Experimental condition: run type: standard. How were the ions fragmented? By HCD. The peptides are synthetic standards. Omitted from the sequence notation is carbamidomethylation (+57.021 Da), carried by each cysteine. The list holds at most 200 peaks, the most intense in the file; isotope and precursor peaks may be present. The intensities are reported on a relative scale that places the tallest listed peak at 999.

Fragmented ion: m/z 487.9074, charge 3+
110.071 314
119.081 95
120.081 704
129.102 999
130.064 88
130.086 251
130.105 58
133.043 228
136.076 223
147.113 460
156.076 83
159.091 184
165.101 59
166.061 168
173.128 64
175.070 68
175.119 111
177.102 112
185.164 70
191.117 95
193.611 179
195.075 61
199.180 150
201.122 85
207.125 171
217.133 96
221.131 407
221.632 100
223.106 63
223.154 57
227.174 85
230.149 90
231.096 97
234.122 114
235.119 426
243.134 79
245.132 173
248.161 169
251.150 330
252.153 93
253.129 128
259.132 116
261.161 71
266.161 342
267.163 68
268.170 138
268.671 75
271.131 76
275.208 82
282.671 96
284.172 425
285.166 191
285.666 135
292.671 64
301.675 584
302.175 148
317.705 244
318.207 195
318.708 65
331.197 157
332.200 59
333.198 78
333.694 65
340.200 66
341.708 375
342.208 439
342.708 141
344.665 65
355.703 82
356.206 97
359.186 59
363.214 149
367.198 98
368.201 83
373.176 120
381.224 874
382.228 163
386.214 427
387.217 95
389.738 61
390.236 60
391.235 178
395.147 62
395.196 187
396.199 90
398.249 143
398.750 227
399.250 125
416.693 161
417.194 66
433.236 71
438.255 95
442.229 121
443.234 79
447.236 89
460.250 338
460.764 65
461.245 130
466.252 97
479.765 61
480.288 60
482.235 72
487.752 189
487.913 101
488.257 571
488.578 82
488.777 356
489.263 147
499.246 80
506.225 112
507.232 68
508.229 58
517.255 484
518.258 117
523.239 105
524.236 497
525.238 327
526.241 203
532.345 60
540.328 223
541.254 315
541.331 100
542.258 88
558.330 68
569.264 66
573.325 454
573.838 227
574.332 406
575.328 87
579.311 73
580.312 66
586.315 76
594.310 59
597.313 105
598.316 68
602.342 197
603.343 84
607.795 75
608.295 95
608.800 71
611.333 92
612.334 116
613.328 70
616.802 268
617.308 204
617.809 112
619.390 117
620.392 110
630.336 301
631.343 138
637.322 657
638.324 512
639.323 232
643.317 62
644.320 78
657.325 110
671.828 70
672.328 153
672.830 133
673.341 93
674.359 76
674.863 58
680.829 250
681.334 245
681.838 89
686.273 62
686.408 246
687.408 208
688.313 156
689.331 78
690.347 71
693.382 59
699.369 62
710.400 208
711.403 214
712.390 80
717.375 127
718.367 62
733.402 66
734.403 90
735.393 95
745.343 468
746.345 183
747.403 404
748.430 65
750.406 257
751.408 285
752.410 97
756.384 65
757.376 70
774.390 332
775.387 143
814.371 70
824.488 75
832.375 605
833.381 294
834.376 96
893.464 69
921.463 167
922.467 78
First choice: TQRMLSGFCPHK
Certainty: near certain, 99%
Modifications: only the fixed ones | Chemical formula: C62H100N20O17S2 | Explained intensity: 39% | Cleavages seen: 11 of 11 | Measured neutral mass: 1460.700 Da | Order not fixed by the main ion series: none
Ion assignments: 110.071 H immonium, 120.081 F immonium, 129.102 y1-H2O, 130.086 y1-NH3, 130.105 y1-H2O iso1, 133.043 C(cam) immonium, 147.113 y1, 191.117 y3++, 193.611 b3++, 259.132 b4++, 266.161 y2-H2O, 267.163 y2-H2O iso1, 271.131 y4++, 284.172 y2, 344.665 y5++, 359.186 b6++, 363.214 y3-H2O, 373.176 y6++, 381.224 y3, 382.228 y3 iso1, 386.214 b3, 387.217 b3 iso1, 395.147 int. CPH, 416.693 y7++, 417.194 y7++ iso1, 482.235 precursor-NH3+++, 489.263 a4, 499.246 b4-H2O, 517.255 b4, 518.258 b4 iso1, 541.254 y4, 542.258 y4 iso1, 602.342 a5, 603.343 a5 iso1, 607.795 y10-H2O++, 608.295 y10-NH3++, 608.800 y10-NH3++ iso1, 612.334 b5-H2O, 616.802 y10++, 617.308 y10++ iso1, 617.809 y10++ iso2, 630.336 b5, 631.343 b5 iso1, 671.828 y11-H2O++, 672.328 y11-NH3++, 672.830 y11-NH3++ iso1, 680.829 y11++, 681.334 y11++ iso1, 681.838 y11++ iso2, 688.313 y5, 699.369 b6-H2O, 717.375 b6, 745.343 y6, 746.345 y6 iso1, 756.384 b7-H2O, 774.390 b7, 775.387 b7 iso1, 814.371 y7-H2O, 832.375 y7, 833.381 y7 iso1, 893.464 a8, 921.463 b8, 922.467 b8 iso1